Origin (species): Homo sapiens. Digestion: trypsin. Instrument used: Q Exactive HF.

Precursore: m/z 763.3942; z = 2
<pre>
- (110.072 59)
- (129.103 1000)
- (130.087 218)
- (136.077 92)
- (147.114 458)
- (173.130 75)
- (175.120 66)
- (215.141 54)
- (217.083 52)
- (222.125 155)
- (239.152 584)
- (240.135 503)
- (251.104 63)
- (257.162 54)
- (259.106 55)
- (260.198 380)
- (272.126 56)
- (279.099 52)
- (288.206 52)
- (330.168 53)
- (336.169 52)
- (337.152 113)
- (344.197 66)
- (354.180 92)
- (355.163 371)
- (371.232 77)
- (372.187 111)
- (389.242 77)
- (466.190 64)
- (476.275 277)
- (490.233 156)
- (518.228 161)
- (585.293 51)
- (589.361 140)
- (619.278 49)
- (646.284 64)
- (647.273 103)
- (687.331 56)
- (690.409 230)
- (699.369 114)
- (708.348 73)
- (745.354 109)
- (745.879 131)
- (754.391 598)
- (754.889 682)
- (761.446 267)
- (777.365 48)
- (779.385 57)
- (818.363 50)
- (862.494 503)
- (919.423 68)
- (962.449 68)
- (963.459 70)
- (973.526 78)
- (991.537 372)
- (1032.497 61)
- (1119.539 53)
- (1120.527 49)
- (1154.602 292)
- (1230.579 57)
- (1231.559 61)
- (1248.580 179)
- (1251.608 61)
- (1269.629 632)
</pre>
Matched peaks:
* 129.103 = y1-H2O
* 754.889 = prec-NH3 2+
* 1269.629 = y11
* 754.391 = prec-H2O 2+
* 239.152 = b2-H2O
* 240.135 = b2-NH3
* 862.494 = y8
* 147.114 = y1
* 260.198 = y2
* 991.537 = y9
* 355.163 = b3-NH3
* 1154.602 = y10
* 476.275 = y4
* 761.446 = y7
* 690.409 = y6
* 130.087 = y1-NH3
* 1248.580 = b11-H2O
* 518.228 = b4-NH3
* 589.361 = y5
* 699.369 = y12 2+
* 372.187 = b3
* 647.273 = b5-NH3
* 136.077 = imm. Y
* 354.180 = b3-H2O
* 973.526 = y9-H2O
* 371.232 = y3-H2O
* 389.242 = y3
* 919.423 = b8-H2O
* 344.197 = a3
* 646.284 = b5-H2O
* 251.104 = internal DY-CO
* 1032.497 = b9-H2O
* 1251.608 = y11-H2O
* 257.162 = b2
* 215.141 = internal TL
* 1119.539 = b10-H2O
* 330.168 = internal LSE
* 217.083 = internal SE
* 279.099 = internal DY
* 1120.527 = b10-NH3
Proposed sequence: QKDYETATLSEIK
Chance of being right: 99%
Competing matches: none
Molecular formula: C66H108N16O25; Share of listed intensity explained: 84%; Bonds covered: 12 of 12; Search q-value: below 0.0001; Taxon: Homo sapiens; Observed mass: 1524.774 Da